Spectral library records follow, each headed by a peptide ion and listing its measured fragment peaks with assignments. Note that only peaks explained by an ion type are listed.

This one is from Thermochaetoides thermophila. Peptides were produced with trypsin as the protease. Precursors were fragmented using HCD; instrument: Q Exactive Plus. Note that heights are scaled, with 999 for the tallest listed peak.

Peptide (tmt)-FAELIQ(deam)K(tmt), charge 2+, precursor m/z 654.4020
120.08	51	immonium F
201.09	18	internal AE
230.17	999	cleaved tag
349.24	205	a1
376.27	546	y1
377.24	403	b1
420.28	74	a2
448.27	250	b2
487.31	24	y2-18
505.32	445	y2
549.32	102	a3
577.32	638	b3
618.40	372	y3
645.40	119	precursor-18^2
662.41	60	a4
690.40	551	b4
731.49	375	y4
775.49	42	a5
803.49	365	b5
842.52	31	y5-18
860.53	241	y5
931.57	499	y6
Assignment confidence: 99%

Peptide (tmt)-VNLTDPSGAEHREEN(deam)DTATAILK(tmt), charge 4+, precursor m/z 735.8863
173.09	53	internal TA
230.17	241	cleaved tag
376.27	666	y1
443.28	84	b2
489.36	999	y2
556.36	80	b3
602.44	364	y3
627.31	45	b15^3
657.41	45	b4
665.65	106	b16^3
665.98	142	b16^3 iso1
673.48	260	y4
699.33	125	b17^3
723.01	138	b18^3
756.69	51	b19^3
772.44	946	b5
774.53	138	y5
882.94	91	b14^2
940.45	131	b15^2
997.97	142	b16^2
1039.98	57	b17-17^2
1048.49	66	b17^2
1084.00	94	b18^2
1125.53	41	b19-18^2
1126.02	71	b19-17^2
1134.53	45	b19^2
1135.03	79	b19^2 iso1
1170.05	98	b20^2
1213.62	41	b10
Assignment confidence: 98%